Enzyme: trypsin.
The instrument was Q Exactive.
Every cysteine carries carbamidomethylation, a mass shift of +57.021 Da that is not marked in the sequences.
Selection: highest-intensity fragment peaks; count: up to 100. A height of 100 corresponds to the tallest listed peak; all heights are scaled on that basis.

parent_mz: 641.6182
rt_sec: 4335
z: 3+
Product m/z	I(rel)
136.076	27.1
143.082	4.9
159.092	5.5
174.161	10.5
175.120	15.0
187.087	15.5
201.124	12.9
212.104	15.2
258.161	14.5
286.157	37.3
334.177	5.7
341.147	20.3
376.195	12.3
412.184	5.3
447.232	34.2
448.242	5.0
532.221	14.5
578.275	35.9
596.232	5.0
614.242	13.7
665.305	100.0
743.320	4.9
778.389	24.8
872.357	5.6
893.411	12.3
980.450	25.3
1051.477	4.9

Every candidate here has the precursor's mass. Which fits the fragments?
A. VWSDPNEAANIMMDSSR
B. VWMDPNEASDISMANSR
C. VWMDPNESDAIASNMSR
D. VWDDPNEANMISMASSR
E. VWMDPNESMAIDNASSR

B fits best. b and y ions with a match: 2 for A, 13 for B, 8 for C, 3 for D and 6 for E.

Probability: 0.99
Ion assignments: 159.09 is imm. W, 175.12 is y1, 201.12 is IS internal, 212.10 is PN internal, 258.16 is a2, 286.16 is b2, 341.15 is PNE internal, 376.20 is y3, 412.18 is PNEA internal, 447.23 is y4, 532.22 is b4, 578.28 is y5, 614.24 is PNEASD internal, 665.31 is y6, 743.32 is b6, 778.39 is y7, 872.36 is b7, 893.41 is y8, 980.45 is y9, 1051.48 is y10